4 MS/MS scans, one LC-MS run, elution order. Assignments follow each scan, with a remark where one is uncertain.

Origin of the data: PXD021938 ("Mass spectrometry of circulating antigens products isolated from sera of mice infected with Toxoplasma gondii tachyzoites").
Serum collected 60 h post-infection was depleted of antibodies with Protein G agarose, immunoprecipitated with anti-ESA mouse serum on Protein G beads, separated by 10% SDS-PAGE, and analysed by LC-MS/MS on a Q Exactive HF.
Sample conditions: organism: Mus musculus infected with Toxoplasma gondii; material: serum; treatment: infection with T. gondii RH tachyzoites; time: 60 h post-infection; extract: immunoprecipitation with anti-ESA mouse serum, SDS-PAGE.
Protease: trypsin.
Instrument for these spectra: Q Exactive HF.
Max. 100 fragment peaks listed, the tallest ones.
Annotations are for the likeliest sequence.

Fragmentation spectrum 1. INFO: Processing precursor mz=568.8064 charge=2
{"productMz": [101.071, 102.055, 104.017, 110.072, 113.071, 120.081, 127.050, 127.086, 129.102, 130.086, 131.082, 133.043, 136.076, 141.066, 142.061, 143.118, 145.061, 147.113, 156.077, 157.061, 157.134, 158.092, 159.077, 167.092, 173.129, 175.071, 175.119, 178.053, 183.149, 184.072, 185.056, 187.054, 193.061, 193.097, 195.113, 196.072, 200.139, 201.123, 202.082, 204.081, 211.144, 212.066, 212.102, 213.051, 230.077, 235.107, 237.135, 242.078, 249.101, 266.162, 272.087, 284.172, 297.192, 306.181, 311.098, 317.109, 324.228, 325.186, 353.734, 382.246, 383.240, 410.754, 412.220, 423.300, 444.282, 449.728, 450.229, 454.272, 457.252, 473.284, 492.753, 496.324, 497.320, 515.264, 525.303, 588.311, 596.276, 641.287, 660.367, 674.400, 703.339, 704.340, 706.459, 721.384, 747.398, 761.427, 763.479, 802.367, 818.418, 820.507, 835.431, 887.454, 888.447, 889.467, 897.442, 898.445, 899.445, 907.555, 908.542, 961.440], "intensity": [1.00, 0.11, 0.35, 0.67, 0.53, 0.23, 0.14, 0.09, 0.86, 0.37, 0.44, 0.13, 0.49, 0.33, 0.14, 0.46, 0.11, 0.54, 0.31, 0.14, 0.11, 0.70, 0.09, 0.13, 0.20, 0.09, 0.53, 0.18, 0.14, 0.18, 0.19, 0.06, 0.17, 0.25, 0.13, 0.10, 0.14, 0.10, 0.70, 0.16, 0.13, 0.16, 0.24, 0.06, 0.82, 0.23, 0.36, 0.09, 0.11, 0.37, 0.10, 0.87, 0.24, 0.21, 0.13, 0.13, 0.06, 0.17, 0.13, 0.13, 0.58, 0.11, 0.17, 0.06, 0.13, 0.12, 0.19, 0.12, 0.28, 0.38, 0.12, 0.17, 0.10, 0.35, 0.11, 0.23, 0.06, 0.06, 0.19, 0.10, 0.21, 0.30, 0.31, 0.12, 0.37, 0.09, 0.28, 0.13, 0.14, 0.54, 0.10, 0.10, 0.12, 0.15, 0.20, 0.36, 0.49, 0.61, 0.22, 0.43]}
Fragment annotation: y1 at 147.113 | y2 at 284.172 | y3 at 383.240 | y4 at 496.324 | y6 at 706.459 | y6++ at 353.734 | y7 at 763.479 | y7++ at 382.246 | y8 at 820.507 | y8++ at 410.754 | y9++ at 454.272 | b2 at 230.077 | b3 at 317.109 | b7 at 641.287 | y1-H2O at 129.102 | y1-NH3 at 130.086 | y2-H2O at 266.162 | b2-H2O at 212.066 | b9-H2O at 835.431 | a2 at 202.082 | int(GGP) at 212.102 | int(PLI) at 324.228 | int(GGPL) at 325.186 | imm H at 110.072
Putative peptide: (+57.02)-GDSGGPLIVHK
Estimated confidence: low, 40%
Close rivals: GD(+57.02)SGGPLIVHK (very low, 30%)
Localization is not certain.

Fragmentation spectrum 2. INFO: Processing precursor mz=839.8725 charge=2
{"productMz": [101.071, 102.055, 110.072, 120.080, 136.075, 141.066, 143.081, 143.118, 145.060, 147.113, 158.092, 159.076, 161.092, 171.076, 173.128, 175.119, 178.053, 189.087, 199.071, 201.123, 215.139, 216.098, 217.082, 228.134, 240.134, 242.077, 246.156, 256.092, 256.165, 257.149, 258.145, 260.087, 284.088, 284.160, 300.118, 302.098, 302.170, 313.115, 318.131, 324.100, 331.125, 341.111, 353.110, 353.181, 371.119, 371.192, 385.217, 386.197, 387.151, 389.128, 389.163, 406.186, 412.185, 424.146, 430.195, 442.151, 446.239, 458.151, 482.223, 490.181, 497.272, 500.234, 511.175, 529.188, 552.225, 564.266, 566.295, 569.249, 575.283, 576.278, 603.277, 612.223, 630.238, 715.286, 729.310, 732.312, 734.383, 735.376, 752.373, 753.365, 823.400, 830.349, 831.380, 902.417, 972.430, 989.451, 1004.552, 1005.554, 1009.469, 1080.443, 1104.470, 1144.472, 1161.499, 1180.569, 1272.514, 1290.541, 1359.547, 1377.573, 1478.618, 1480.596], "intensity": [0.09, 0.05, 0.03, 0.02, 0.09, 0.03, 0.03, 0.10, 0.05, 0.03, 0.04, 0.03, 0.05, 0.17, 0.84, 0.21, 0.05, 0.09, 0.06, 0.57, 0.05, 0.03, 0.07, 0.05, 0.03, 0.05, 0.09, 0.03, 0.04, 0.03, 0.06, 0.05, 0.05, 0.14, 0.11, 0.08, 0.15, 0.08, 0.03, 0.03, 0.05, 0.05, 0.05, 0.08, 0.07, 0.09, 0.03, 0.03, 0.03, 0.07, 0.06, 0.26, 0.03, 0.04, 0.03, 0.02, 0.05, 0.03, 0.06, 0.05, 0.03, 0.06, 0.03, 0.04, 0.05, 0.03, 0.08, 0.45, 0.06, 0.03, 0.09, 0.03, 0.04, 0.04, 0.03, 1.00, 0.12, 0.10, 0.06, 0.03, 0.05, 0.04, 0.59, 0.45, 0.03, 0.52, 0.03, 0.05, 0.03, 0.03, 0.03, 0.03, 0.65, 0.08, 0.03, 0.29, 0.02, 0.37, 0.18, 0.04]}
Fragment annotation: y1 at 175.119 | y2 at 246.156 | y3 at 406.186 | y4 at 569.249 | y5 at 732.312 | y6 at 831.380 | y7 at 902.417 | y8 at 989.451 | y9 at 1161.499 | y10 at 1290.541 | y11 at 1377.573 | y12 at 1478.618 | b2 at 201.123 | b3 at 302.170 | y1-NH3 at 158.092 | y3-NH3 at 389.163 | y4-NH3 at 552.225 | y5-NH3 at 715.286 | y8-NH3 at 972.430 | y9-NH3 at 1144.472 | b3-H2O at 284.160 | b4-H2O at 371.192 | b5-H2O at 500.234 | b8-H2O at 830.349 | a2 at 173.128 | int(SA-H2O) at 141.066 | int(SA) at 159.076 | int(TS-CO) at 161.092 | int(TS-H2O) at 171.076 | int(TS) at 189.087 | int(SE-H2O) at 199.071 | int(LT) at 215.139 | int(SE) at 217.082 | int(SAV-H2O) at 240.134 | int(D(+57.02)S-H2O) at 242.077 | int(SAV) at 258.145 | int(D(+57.02)S) at 260.087 | int(ED(+57.02)-H2O) at 284.088 | int(TSE-H2O) at 300.118 | int(ED(+57.02)) at 302.098 | int(D(+57.02)SA-H2O) at 313.115 | int(TSE) at 318.131 | int(YC(+57.02)) at 324.100 | int(D(+57.02)SA) at 331.125 | int(SED(+57.02)-H2O) at 371.119 | int(SED(+57.02)) at 389.128 | int(D(+57.02)SAV) at 430.195 | int(TSED(+57.02)) at 490.181 | imm E at 102.055 | imm Y at 136.075
Putative peptide: SLTSED(+57.02)SAVYYC(+57.02)AR
Estimated confidence: medium, 75%
Close rivals: none found

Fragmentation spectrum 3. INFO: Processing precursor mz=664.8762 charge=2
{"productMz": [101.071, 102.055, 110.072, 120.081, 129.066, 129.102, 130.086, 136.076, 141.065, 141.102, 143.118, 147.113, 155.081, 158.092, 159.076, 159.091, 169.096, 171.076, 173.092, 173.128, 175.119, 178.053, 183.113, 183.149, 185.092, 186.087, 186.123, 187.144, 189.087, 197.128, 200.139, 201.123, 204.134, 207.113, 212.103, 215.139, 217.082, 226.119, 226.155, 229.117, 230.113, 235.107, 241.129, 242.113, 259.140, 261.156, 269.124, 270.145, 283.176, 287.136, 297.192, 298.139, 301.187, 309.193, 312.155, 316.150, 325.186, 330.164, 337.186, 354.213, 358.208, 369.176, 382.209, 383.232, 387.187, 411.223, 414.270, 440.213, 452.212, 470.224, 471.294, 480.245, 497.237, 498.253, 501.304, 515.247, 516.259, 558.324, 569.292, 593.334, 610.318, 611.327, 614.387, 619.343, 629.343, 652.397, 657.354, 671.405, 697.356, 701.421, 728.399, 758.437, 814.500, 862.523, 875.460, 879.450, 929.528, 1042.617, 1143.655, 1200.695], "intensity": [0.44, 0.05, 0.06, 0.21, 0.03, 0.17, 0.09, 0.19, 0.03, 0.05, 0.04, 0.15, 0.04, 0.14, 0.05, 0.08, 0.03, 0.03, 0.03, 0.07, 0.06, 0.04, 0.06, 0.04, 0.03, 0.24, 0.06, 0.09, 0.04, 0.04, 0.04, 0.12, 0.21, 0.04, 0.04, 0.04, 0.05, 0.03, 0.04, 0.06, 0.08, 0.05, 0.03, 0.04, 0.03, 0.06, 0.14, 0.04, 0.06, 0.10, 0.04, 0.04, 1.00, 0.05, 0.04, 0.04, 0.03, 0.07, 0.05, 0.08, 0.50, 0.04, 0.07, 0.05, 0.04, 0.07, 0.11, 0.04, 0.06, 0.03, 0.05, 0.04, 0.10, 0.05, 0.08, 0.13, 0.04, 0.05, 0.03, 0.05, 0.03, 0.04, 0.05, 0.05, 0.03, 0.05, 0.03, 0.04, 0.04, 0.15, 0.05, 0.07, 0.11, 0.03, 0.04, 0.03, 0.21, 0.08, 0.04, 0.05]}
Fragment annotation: y1 at 147.113 | y2 at 204.134 | y3 at 301.187 | y4 at 414.270 | y5 at 501.304 | y6 at 614.387 | y7 at 701.421 | y8 at 814.500 | y9 at 929.528 | y10 at 1042.617 | y11 at 1143.655 | y12 at 1200.695 | b1 at 129.066 | b2 at 186.087 | b3 at 287.136 | b5 at 515.247 | y1-H2O at 129.102 | y1-NH3 at 130.086 | y2-H2O at 186.123 | y3-H2O at 283.176 | b3-H2O at 269.124 | b4-H2O at 382.209 | b5-H2O at 497.237 | b6-H2O at 610.318 | b7-H2O at 697.356 | a1 at 101.071 | a2 at 158.092 | a3 at 259.140 | int(GT-H2O) at 141.065 | int(PG) at 155.081 | int(GT) at 159.076 | int(LS-CO) at 173.128 | int(LS-H2O) at 183.113 | int(TL-CO) at 187.144 | int(TL-H2O) at 197.128 | int(LS) at 201.123 | int(TL) at 215.139 | int(LD) at 229.117 | int(DLS-H2O) at 298.139 | int(TLD-H2O) at 312.155 | int(DLS) at 316.150 | int(TLD) at 330.164 | int(GTLD) at 387.187
Putative peptide: (+57.02)-AGTLDLSLSLPGK
Estimated confidence: medium, 80%
Close rivals: none found

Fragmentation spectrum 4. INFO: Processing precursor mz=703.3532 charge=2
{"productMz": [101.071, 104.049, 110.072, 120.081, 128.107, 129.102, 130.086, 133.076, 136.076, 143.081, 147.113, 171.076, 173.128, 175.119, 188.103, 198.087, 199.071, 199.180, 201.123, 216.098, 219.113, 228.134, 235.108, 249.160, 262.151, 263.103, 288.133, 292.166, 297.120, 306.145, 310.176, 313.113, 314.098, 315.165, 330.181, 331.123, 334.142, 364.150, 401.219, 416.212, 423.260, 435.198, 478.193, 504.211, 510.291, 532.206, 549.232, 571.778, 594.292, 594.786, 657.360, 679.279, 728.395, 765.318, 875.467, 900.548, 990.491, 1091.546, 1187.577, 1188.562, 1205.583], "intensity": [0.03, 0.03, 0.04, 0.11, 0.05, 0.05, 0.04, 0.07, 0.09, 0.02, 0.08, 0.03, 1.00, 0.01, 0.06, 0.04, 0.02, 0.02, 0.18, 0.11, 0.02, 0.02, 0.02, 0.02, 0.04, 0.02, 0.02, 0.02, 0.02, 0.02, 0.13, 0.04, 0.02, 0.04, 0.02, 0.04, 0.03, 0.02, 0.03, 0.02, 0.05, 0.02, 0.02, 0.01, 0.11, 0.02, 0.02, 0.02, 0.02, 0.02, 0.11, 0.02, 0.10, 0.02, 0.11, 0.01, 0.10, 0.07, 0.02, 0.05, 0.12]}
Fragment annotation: y1 at 147.113 | y2 at 310.176 | y3 at 423.260 | y4 at 510.291 | y5 at 657.360 | y6 at 728.395 | y7 at 875.467 | y8 at 990.491 | y9 at 1091.546 | y10 at 1205.583 | b2 at 201.123 | b3 at 315.165 | b4 at 416.212 | y1-H2O at 129.102 | y1-NH3 at 130.086 | y2-H2O at 292.166 | y10-H2O at 1187.577 | y10-NH3 at 1188.562 | y10-H2O++ at 594.292 | y10-NH3++ at 594.786 | a2 at 173.128 | int(NT-CO) at 188.103 | int(NT-H2O) at 198.087 | int(NT) at 216.098 | int(FA) at 219.113 | int(IN) at 228.134 | int(FS) at 235.108 | int(DF) at 263.103 | int(AFS-H2O) at 288.133 | int(AFS) at 306.145 | int(NTD-H2O) at 313.113 | int(NTD) at 331.123 | int(DFA) at 334.142 | int(TDF) at 364.150 | int(NTDF) at 478.193 | imm F at 120.081 | imm Y at 136.076
Putative peptide: SINTDFAFSLYK
Estimated confidence: high, 99%
Close rivals: none found
Order taken from the database: S1-I2